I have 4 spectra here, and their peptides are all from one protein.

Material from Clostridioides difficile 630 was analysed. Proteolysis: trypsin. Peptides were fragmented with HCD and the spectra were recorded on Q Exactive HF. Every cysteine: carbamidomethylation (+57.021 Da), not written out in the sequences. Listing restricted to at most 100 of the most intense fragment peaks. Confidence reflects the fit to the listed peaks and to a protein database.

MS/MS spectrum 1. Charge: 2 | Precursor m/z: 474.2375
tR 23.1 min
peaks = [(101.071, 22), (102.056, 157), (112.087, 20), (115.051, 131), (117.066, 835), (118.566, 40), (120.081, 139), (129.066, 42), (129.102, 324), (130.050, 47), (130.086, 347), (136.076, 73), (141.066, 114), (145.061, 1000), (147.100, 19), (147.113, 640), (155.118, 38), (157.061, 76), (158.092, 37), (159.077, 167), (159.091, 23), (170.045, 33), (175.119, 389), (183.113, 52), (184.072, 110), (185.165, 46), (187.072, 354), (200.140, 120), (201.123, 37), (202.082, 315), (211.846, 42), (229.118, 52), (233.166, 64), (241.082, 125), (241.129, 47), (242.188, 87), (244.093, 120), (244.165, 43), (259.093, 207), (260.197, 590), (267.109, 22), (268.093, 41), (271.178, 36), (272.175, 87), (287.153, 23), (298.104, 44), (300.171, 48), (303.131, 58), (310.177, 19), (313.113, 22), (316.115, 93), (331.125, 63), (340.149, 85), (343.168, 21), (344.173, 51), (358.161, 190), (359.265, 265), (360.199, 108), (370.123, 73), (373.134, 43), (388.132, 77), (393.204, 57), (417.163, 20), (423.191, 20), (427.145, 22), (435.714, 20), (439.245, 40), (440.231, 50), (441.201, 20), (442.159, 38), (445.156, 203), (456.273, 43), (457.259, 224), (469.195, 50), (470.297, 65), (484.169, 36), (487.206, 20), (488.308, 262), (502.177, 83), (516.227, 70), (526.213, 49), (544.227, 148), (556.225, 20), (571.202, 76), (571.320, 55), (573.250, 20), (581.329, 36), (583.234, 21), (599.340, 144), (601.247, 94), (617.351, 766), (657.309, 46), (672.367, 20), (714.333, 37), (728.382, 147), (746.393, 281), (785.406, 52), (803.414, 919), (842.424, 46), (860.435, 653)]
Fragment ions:
Imm-E	102.06
internal-GG	115.05
a2	117.07
y1-18	129.10
y1-17	130.09
b2	145.06
y1	147.11
internal-GE-28	159.08
b3-18	184.07
internal-GE	187.07
internal-EV-28	201.12
b3	202.08
internal-EV	229.12
internal-EE-18	241.08
y2-18	242.19
internal-GGE	244.09
internal-EE	259.09
y2	260.20
internal-GEE-18	298.10
y5-18^2	300.17
a4	303.13
b4-18	313.11
internal-GEE	316.12
b4	331.13
internal-EEV-18	340.15
internal-EEV	358.16
y3	359.27
internal-EEE-18	370.12
internal-GGEE	373.13
internal-EEE	388.13
y7-18^2	393.20
b5-18	442.16
internal-GEEE	445.16
y4-18	470.30
internal-EEEV	487.21
y4	488.31
b6-18	571.20
y5-18	599.34
y5	617.35
y6-18	728.38
y6	746.39
y7-18	785.41
y7	803.41
y8-18	842.42
y8	860.44
Leading candidate: SGGEEEVLK
Estimated probability: 0.99

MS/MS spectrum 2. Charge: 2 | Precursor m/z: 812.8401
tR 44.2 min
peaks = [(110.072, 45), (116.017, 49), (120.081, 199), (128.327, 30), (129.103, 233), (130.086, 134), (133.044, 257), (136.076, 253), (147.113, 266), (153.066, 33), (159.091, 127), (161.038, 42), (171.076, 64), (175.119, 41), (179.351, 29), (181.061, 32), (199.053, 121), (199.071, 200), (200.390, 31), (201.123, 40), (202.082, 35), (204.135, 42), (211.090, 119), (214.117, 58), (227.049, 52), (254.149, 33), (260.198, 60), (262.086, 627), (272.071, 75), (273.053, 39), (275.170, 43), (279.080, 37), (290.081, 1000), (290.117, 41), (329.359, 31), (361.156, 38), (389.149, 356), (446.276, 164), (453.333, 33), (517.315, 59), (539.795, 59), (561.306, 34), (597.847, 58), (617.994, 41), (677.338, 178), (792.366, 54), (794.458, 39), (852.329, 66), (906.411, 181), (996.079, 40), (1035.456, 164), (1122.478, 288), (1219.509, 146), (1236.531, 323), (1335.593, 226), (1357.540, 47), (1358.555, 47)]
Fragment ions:
y1-18	129.10
y1-17	130.09
a1	133.04
y1	147.11
Imm-W	159.09
internal-NS	202.08
internal-VN	214.12
y2	260.20
a2	262.09
b2-18	272.07
b2	290.08
a3	361.16
b3	389.15
y3	446.28
y4	517.32
y5	677.34
y6	792.37
y7	906.41
y8	1035.46
y9	1122.48
y10-17	1219.51
y10	1236.53
y11	1335.59
Leading candidate: CEVNSENDCAWIK
Estimated probability: 0.99

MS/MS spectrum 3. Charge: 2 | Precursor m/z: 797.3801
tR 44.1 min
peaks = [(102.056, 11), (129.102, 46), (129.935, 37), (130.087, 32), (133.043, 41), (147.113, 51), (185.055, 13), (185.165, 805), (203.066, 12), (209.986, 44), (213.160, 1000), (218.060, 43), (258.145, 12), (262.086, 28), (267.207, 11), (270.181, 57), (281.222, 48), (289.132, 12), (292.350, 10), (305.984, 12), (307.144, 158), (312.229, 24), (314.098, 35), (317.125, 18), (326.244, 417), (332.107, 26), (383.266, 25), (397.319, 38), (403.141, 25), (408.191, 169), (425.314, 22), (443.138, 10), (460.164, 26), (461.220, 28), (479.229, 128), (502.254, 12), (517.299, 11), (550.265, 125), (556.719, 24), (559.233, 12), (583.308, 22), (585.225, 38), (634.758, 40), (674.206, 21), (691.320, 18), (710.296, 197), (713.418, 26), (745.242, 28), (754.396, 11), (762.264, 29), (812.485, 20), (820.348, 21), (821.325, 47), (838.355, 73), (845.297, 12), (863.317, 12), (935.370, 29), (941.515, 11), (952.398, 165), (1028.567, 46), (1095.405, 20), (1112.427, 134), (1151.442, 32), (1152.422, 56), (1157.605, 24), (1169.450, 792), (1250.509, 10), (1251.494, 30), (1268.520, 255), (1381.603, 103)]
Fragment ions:
y1-18	129.10
y1-17	130.09
Imm-C(cam)	133.04
y1	147.11
a2	185.17
b2	213.16
internal-GC	218.06
internal-TC	262.09
internal-LVG	270.18
y2-18	289.13
y2	307.14
internal-VLV	312.23
internal-VGC	317.13
b3	326.24
a4	397.32
internal-CNQ	403.14
y3	408.19
b4	425.31
internal-GCNQ	460.16
y4-18	461.22
y4	479.23
y5	550.27
y9^2	556.72
y10^2	585.23
y11^2	634.76
y6	710.30
y7-18	820.35
y7-17	821.33
y7	838.36
y8-17	935.37
y8	952.40
y9-17	1095.41
y9	1112.43
y10-18	1151.44
y10-17	1152.42
y10	1169.45
y11-18	1250.51
y11-17	1251.49
y11	1268.52
y12	1381.60
Leading candidate: LVLVGCNQCAATCK
Estimated probability: 0.99

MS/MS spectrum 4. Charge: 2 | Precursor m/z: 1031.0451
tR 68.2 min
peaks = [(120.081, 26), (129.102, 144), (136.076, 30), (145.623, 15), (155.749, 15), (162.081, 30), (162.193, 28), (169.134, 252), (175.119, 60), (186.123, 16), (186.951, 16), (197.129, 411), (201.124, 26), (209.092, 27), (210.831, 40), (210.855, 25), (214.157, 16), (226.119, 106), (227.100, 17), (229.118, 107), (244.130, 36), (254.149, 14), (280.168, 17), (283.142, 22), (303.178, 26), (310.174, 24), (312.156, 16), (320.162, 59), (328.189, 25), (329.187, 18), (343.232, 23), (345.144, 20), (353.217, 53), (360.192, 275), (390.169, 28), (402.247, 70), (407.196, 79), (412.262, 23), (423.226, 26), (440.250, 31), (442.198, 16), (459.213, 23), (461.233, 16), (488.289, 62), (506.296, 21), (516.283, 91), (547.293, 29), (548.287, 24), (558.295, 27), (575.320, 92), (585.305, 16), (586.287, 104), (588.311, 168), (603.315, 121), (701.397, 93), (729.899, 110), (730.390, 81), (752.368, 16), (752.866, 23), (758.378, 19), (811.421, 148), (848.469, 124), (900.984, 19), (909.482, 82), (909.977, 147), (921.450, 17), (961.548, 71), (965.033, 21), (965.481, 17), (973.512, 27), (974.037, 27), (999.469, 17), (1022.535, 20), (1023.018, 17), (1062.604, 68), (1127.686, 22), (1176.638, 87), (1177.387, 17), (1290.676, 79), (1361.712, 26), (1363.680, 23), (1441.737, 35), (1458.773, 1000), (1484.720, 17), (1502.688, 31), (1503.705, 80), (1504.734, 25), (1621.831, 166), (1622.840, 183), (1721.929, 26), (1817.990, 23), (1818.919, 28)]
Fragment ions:
Imm-F	120.08
Imm-Y	136.08
internal-PV-28	169.13
y1	175.12
internal-PV	197.13
internal-EV-28	201.12
b2-18	226.12
b2-17	227.10
internal-EV	229.12
b2	244.13
internal-PAN	283.14
y2	303.18
internal-PVY	360.19
y3	402.25
b4-17	423.23
b4	440.25
internal-KPVY	488.29
a5	575.32
b5-18	585.31
b5-17	586.29
y5	588.31
b5	603.32
y6	701.40
y14^2	811.42
y7	848.47
y16^2	909.48
y16^2 isotope	909.98
y8	961.55
precursor-17^2	1022.54
y9	1062.60
y10	1176.64
y11	1290.68
y12	1361.71
y13-17	1441.74
y13	1458.77
y14	1621.83
y14 isotope	1622.84
Leading candidate: DKPVYPANNTLFIGEVQR
Estimated probability: 0.99

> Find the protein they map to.
Methylene-tetrahydrofolate reductase C-terminal-like domain-containing protein (CD630_07210, Q189R7).

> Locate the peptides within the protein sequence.
LVLVGCNQCAATCK (22-35), SGGEEEVLK (36-44), DKPVYPANNTLFIGEVQR (106-123), CEVNSENDCAWIK (168-180).

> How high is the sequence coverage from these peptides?
54 of 224 residues, which is 24%.